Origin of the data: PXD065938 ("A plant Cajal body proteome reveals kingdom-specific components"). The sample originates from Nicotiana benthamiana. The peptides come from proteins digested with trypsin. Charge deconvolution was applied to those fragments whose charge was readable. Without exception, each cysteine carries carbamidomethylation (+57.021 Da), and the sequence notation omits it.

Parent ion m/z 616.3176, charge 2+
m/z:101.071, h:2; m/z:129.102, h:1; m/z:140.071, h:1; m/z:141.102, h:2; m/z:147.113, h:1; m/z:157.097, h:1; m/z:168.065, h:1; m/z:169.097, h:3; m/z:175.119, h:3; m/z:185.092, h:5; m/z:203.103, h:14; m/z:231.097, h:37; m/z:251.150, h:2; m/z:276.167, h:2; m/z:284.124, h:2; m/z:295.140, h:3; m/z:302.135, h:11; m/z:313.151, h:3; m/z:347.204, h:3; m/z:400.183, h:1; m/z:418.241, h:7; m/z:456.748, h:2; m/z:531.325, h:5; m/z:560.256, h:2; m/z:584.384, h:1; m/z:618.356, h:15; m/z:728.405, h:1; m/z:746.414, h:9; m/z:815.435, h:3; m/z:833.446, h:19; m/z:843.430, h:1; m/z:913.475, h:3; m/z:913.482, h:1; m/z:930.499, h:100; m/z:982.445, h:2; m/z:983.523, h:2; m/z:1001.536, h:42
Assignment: TEAPSQSIAATR (very high, 99%)
PTMs: none
Chemical formula: C50H86N16O20
Error: +0.2 ppm
Explained intensity: 96%
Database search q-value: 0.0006
Neutral mass: 1230.621 Da
Annotated peaks:
101.071 immonium Q
141.102 internal-AP-CO
157.097 internal-PS-CO
169.097 internal-AP
175.119 y1
185.092 internal-PS
203.103 a2
231.097 b2
276.167 y2
284.124 b3-H2O
295.140 internal-PSQ-H2O
302.135 b3
313.151 internal-PSQ
347.204 y3
400.183 internal-PSQS
418.241 y4
456.748 y9-H2O++
531.325 y5
618.356 y6
728.405 y7-H2O
746.414 y7
815.435 y8-H2O
833.446 y8
913.475 y9-NH3
930.499 y9
983.523 y10-H2O
1001.536 y10